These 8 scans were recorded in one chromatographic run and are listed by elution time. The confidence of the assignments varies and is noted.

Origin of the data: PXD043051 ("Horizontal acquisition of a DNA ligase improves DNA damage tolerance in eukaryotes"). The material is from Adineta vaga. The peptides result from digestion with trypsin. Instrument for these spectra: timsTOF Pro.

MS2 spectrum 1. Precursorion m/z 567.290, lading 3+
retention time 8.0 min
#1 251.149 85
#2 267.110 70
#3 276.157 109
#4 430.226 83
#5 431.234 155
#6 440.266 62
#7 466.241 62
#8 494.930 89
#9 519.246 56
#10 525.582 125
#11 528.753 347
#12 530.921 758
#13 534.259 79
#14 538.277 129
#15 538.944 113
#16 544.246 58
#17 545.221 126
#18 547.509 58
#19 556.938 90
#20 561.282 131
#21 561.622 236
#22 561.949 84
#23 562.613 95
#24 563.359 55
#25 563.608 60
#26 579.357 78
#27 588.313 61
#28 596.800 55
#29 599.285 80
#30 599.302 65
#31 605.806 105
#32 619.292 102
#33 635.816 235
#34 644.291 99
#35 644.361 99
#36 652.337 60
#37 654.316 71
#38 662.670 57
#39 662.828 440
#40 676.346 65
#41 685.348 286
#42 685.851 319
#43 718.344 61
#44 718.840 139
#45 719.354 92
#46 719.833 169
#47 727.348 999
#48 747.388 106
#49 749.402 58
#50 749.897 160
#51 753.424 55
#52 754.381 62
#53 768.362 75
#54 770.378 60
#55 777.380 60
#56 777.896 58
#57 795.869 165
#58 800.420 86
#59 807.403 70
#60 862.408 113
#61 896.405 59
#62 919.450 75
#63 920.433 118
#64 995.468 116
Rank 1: none found

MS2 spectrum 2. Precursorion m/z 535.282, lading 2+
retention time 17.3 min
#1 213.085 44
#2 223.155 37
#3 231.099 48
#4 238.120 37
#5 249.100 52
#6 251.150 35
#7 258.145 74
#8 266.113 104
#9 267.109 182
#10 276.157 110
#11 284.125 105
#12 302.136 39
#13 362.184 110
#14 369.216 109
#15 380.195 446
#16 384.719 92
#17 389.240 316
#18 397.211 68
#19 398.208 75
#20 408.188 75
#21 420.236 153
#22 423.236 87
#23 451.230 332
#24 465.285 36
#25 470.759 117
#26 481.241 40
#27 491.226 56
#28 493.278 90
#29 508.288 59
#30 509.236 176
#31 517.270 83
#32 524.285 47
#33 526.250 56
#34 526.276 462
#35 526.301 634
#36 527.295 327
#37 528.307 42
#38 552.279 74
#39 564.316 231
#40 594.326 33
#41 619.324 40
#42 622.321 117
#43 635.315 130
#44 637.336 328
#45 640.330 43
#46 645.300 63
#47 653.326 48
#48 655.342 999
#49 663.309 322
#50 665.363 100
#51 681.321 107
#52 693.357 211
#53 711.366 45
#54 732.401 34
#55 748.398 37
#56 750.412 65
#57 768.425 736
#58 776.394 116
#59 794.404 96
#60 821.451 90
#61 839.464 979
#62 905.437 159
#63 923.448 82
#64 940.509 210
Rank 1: no peptide assigned

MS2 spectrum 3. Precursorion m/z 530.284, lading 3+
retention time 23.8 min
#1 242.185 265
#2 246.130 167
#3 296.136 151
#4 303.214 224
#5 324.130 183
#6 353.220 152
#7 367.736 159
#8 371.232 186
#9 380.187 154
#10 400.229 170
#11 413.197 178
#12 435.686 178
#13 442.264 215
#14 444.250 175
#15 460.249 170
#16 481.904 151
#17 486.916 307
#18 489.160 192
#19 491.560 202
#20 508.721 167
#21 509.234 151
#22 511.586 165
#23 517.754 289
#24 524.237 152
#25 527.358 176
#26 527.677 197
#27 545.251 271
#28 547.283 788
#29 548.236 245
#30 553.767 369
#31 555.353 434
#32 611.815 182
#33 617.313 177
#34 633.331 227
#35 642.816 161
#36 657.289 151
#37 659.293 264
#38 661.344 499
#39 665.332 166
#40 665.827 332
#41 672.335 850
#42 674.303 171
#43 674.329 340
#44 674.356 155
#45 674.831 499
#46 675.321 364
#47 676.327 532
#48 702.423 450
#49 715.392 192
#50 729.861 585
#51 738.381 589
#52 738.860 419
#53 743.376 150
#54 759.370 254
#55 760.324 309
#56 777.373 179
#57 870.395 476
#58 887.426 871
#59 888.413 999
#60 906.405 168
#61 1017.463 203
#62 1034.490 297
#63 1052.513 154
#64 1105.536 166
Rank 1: LKELAFQT(-h2o)EEDRK (90%)
PTMs: dehydration on T8
Elemental formula: C70H113N19O23
Monoisotopic mass: 1587.8257 Da
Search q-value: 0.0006
Order taken from the database: E10-D11, R12-K13
Fragment ions:
#1 242.185 265 b2
#2 246.130 167 ?
#3 296.136 151 ?
#4 303.214 224 y2
#5 324.130 183 ?
#6 353.220 152 b3-H2O
#7 367.736 159 ?
#8 371.232 186 b3
#9 380.187 154 y6++
#10 400.229 170 y3-H2O
#11 413.197 178 ?
#12 435.686 178 ?
#13 442.264 215 ?
#14 444.250 175 ?
#15 460.249 170 ?
#16 481.904 151 ?
#17 486.916 307 ?
#18 489.160 192 ?
#19 491.560 202 ?
#20 508.721 167 ?
#21 509.234 151 y8-NH3++
#22 511.586 165 ?
#23 517.754 289 y8++
#24 524.237 152 ?
#25 527.358 176 a5
#26 527.677 197 ?
#27 545.251 271 ?
#28 547.283 788 y4
#29 548.236 245 ?
#30 553.767 369 ?
#31 555.353 434 b5
#32 611.815 182 ?
#33 617.313 177 ?
#34 633.331 227 ?
#35 642.816 161 ?
#36 657.289 151 ?
#37 659.293 264 y5-NH3
#38 661.344 499 ?
#39 665.332 166 y11-H2O++
#40 665.827 332 y11-NH3++
#41 672.335 850 ?
#42 674.303 171 ?
#43 674.329 340 y11++
#44 674.356 155 ?
#45 674.831 499 y11++ isotope
#46 675.321 364 ?
#47 676.327 532 y5
#48 702.423 450 b6
#49 715.392 192 ?
#50 729.861 585 y12-NH3++
#51 738.381 589 y12++
#52 738.860 419 ?
#53 743.376 150 ?
#54 759.370 254 y6
#55 760.324 309 ?
#56 777.373 179 ?
#57 870.395 476 y7-NH3
#58 887.426 871 y7
#59 888.413 999 ?
#60 906.405 168 ?
#61 1017.463 203 y8-NH3
#62 1034.490 297 y8
#63 1052.513 154 ?
#64 1105.536 166 y9

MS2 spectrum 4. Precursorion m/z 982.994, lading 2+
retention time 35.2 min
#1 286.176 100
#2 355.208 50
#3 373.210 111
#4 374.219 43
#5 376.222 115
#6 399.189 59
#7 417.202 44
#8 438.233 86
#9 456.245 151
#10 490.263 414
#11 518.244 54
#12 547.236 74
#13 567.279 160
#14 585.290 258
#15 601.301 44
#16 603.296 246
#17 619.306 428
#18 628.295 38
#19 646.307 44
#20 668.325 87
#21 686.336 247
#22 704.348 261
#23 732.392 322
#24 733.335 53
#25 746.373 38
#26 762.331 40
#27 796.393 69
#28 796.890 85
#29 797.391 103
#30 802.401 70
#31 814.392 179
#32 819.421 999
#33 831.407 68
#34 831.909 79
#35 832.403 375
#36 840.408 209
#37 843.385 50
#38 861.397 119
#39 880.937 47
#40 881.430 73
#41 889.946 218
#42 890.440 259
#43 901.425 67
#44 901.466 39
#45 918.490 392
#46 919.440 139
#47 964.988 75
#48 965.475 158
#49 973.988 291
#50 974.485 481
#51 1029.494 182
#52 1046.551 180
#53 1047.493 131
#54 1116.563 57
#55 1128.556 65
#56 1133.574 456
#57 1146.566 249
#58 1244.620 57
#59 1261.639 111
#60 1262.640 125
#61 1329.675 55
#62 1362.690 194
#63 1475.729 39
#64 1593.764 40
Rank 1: SVVSTETQSKVS(-h2o)MENTQK (70%) or SVVSTETQSKVSME(-h2o)NTQK (10%)
The doubt is over which residue is modified.
Fragment ions (best match):
#1 286.176 100 b3
#2 355.208 50 b4-H2O
#3 373.210 111 b4
#4 374.219 43 ?
#5 376.222 115 y3
#6 399.189 59 ?
#7 417.202 44 internal VSTE
#8 438.233 86 ?
#9 456.245 151 b5-H2O
#10 490.263 414 y4
#11 518.244 54 ?
#12 547.236 74 ?
#13 567.279 160 y10++
#14 585.290 258 b6-H2O
#15 601.301 44 y5-H2O
#16 603.296 246 b6
#17 619.306 428 y5
#18 628.295 38 ?
#19 646.307 44 ?
#20 668.325 87 ?
#21 686.336 247 b7-H2O
#22 704.348 261 b7
#23 732.392 322 ?
#24 733.335 53 y6-NH3
#25 746.373 38 y13++
#26 762.331 40 ?
#27 796.393 69 ?
#28 796.890 85 y14++
#29 797.391 103 y14++ isotope
#30 802.401 70 ?
#31 814.392 179 b8-H2O
#32 819.421 999 ?
#33 831.407 68 y15-H2O++
#34 831.909 79 y15-NH3++
#35 832.403 375 b8
#36 840.408 209 y15++
#37 843.385 50 ?
#38 861.397 119 ?
#39 880.937 47 y16-H2O++
#40 881.430 73 y16-NH3++
#41 889.946 218 y16++
#42 890.440 259 y16++ isotope
#43 901.425 67 b9-H2O
#44 901.466 39 ?
#45 918.490 392 ?
#46 919.440 139 b9
#47 964.988 75 ?
#48 965.475 158 ?
#49 973.988 291 precursor-H2O++
#50 974.485 481 precursor-NH3++
#51 1029.494 182 y9-NH3
#52 1046.551 180 y9
#53 1047.493 131 ?
#54 1116.563 57 y10-NH3
#55 1128.556 65 ?
#56 1133.574 456 y10
#57 1146.566 249 ?
#58 1244.620 57 y11-NH3
#59 1261.639 111 y11
#60 1262.640 125 y11 isotope
#61 1329.675 55 ?
#62 1362.690 194 y12
#63 1475.729 39 b14
#64 1593.764 40 ?

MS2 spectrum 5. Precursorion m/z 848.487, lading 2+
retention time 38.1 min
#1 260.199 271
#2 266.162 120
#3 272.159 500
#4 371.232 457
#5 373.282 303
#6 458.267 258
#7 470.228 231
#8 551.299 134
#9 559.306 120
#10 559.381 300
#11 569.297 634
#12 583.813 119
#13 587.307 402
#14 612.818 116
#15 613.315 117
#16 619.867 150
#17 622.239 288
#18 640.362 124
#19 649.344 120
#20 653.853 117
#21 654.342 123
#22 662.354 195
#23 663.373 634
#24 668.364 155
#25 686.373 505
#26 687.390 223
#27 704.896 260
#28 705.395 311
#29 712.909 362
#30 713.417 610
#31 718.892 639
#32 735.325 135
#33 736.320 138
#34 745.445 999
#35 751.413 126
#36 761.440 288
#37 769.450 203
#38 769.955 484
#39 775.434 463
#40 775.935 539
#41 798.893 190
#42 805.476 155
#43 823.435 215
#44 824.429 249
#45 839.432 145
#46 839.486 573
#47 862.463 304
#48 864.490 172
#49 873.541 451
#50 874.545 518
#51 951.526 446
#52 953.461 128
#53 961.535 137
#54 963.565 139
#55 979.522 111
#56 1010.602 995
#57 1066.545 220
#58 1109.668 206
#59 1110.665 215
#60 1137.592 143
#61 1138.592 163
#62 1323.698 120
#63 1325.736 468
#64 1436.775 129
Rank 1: no reliable match

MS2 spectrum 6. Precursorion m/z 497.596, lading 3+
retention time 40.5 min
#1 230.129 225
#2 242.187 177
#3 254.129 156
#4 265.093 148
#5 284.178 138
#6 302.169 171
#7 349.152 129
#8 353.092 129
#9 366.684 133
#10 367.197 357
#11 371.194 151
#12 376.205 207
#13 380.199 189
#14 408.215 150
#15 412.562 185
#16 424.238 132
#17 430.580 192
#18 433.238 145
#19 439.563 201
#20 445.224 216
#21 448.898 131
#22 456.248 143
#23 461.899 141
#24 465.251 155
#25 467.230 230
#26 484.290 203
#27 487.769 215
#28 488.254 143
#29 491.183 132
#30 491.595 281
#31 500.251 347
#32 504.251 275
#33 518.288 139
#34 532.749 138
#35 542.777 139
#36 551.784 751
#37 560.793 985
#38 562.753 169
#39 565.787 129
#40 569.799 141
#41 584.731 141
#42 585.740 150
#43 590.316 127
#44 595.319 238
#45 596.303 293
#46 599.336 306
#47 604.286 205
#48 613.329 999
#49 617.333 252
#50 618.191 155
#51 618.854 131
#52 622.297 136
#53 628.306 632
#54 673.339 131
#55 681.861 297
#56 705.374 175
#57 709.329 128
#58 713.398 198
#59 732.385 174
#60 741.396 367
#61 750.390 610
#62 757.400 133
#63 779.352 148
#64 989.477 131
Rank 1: QFLE(-h2o)QLHELSHK (70%)
Fragment ions:
#1 230.129 225 ?
#2 242.187 177 ?
#3 254.129 156 ?
#4 265.093 148 ?
#5 284.178 138 ?
#6 302.169 171 ?
#7 349.152 129 ?
#8 353.092 129 ?
#9 366.684 133 ?
#10 367.197 357 ?
#11 371.194 151 ?
#12 376.205 207 ?
#13 380.199 189 ?
#14 408.215 150 ?
#15 412.562 185 ?
#16 424.238 132 ?
#17 430.580 192 ?
#18 433.238 145 ?
#19 439.563 201 ?
#20 445.224 216 ?
#21 448.898 131 ?
#22 456.248 143 ?
#23 461.899 141 ?
#24 465.251 155 ?
#25 467.230 230 ?
#26 484.290 203 y4
#27 487.769 215 ?
#28 488.254 143 ?
#29 491.183 132 ?
#30 491.595 281 precursor-H2O+++
#31 500.251 347 b4
#32 504.251 275 b8++
#33 518.288 139 ?
#34 532.749 138 ?
#35 542.777 139 y9-H2O++
#36 551.784 751 y9++
#37 560.793 985 b9++
#38 562.753 169 ?
#39 565.787 129 ?
#40 569.799 141 ?
#41 584.731 141 ?
#42 585.740 150 ?
#43 590.316 127 ?
#44 595.319 238 y5-H2O
#45 596.303 293 y5-NH3
#46 599.336 306 ?
#47 604.286 205 ?
#48 613.329 999 y5
#49 617.333 252 ?
#50 618.191 155 ?
#51 618.854 131 ?
#52 622.297 136 ?
#53 628.306 632 b5
#54 673.339 131 ?
#55 681.861 297 y11++
#56 705.374 175 ?
#57 709.329 128 ?
#58 713.398 198 a6
#59 732.385 174 y6-H2O
#60 741.396 367 b6
#61 750.390 610 y6
#62 757.400 133 ?
#63 779.352 148 ?
#64 989.477 131 b8-H2O

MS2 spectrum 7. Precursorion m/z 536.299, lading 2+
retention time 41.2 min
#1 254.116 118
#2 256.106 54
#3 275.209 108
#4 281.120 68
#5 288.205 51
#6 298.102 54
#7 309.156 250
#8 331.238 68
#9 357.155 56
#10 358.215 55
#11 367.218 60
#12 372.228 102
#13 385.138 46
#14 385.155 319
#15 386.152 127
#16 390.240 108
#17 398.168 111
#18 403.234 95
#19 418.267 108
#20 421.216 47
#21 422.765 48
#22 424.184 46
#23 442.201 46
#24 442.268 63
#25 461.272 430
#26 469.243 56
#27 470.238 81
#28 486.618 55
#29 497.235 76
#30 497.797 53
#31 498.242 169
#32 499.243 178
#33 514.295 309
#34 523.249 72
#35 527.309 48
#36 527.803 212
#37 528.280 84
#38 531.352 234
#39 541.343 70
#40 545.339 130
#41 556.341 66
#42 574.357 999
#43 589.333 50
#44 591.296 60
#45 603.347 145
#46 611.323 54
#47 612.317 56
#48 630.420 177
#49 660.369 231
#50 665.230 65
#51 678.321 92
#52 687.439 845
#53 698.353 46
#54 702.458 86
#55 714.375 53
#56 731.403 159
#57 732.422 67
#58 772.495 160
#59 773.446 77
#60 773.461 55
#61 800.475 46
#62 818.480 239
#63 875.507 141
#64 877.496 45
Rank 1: VN(-nh3)GMLLADKK (75%)
Fragment ions:
#1 254.116 118 b3
#2 256.106 54 ?
#3 275.209 108 y2
#4 281.120 68 ?
#5 288.205 51 ?
#6 298.102 54 ?
#7 309.156 250 ?
#8 331.238 68 ?
#9 357.155 56 ?
#10 358.215 55 internal MLL
#11 367.218 60 ?
#12 372.228 102 y3-H2O
#13 385.138 46 ?
#14 385.155 319 b4
#15 386.152 127 ?
#16 390.240 108 y3
#17 398.168 111 ?
#18 403.234 95 ?
#19 418.267 108 ?
#20 421.216 47 ?
#21 422.765 48 ?
#22 424.184 46 ?
#23 442.201 46 ?
#24 442.268 63 ?
#25 461.272 430 y4
#26 469.243 56 ?
#27 470.238 81 ?
#28 486.618 55 ?
#29 497.235 76 ?
#30 497.797 53 ?
#31 498.242 169 b5
#32 499.243 178 ?
#33 514.295 309 ?
#34 523.249 72 ?
#35 527.309 48 ?
#36 527.803 212 ?
#37 528.280 84 ?
#38 531.352 234 ?
#39 541.343 70 ?
#40 545.339 130 ?
#41 556.341 66 y5-H2O
#42 574.357 999 y5
#43 589.333 50 ?
#44 591.296 60 ?
#45 603.347 145 ?
#46 611.323 54 b6
#47 612.317 56 ?
#48 630.420 177 ?
#49 660.369 231 ?
#50 665.230 65 ?
#51 678.321 92 ?
#52 687.439 845 y6
#53 698.353 46 ?
#54 702.458 86 ?
#55 714.375 53 ?
#56 731.403 159 ?
#57 732.422 67 ?
#58 772.495 160 ?
#59 773.446 77 ?
#60 773.461 55 ?
#61 800.475 46 y7-H2O
#62 818.480 239 y7
#63 875.507 141 y8
#64 877.496 45 ?

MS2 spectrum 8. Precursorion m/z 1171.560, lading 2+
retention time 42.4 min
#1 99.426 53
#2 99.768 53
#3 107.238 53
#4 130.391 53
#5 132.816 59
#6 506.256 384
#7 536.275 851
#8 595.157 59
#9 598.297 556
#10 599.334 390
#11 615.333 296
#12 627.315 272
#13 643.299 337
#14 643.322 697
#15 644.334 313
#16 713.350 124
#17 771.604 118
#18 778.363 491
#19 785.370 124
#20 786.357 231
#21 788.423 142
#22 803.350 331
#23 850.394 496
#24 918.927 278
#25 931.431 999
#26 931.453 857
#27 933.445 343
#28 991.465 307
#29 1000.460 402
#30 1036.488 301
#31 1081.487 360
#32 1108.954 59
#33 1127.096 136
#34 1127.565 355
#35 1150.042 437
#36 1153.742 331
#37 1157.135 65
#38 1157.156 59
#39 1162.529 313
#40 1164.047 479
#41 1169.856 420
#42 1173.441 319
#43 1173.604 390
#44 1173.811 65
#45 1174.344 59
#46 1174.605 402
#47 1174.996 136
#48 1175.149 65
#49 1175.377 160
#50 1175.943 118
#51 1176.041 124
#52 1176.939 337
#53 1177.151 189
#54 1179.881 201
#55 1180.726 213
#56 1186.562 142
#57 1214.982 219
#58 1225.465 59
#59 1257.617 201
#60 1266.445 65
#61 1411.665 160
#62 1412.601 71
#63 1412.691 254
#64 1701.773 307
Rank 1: IASAYHC(cam)KPVE(me)GMISYQMSR (20%) or IASAYHC(cam)KPVEGMISYQMSR(me) (15%)
The doubt is over which residue is modified.
Fragment ions (best match):
#1 99.426 53 ?
#2 99.768 53 ?
#3 107.238 53 ?
#4 130.391 53 ?
#5 132.816 59 ?
#6 506.256 384 b5
#7 536.275 851 ?
#8 595.157 59 ?
#9 598.297 556 ?
#10 599.334 390 ?
#11 615.333 296 ?
#12 627.315 272 ?
#13 643.299 337 ?
#14 643.322 697 b6
#15 644.334 313 ?
#16 713.350 124 ?
#17 771.604 118 ?
#18 778.363 491 ?
#19 785.370 124 ?
#20 786.357 231 ?
#21 788.423 142 ?
#22 803.350 331 b7
#23 850.394 496 y14++
#24 918.927 278 y15++
#25 931.431 999 ?
#26 931.453 857 b8
#27 933.445 343 ?
#28 991.465 307 y16-H2O++
#29 1000.460 402 y16++
#30 1036.488 301 ?
#31 1081.487 360 ?
#32 1108.954 59 ?
#33 1127.096 136 ?
#34 1127.565 355 b10
#35 1150.042 437 ?
#36 1153.742 331 ?
#37 1157.135 65 ?
#38 1157.156 59 ?
#39 1162.529 313 ?
#40 1164.047 479 ?
#41 1169.856 420 ?
#42 1173.441 319 ?
#43 1173.604 390 ?
#44 1173.811 65 ?
#45 1174.344 59 ?
#46 1174.605 402 ?
#47 1174.996 136 ?
#48 1175.149 65 ?
#49 1175.377 160 ?
#50 1175.943 118 ?
#51 1176.041 124 ?
#52 1176.939 337 ?
#53 1177.151 189 ?
#54 1179.881 201 ?
#55 1180.726 213 ?
#56 1186.562 142 ?
#57 1214.982 219 ?
#58 1225.465 59 ?
#59 1257.617 201 ?
#60 1266.445 65 ?
#61 1411.665 160 y12
#62 1412.601 71 ?
#63 1412.691 254 ?
#64 1701.773 307 ?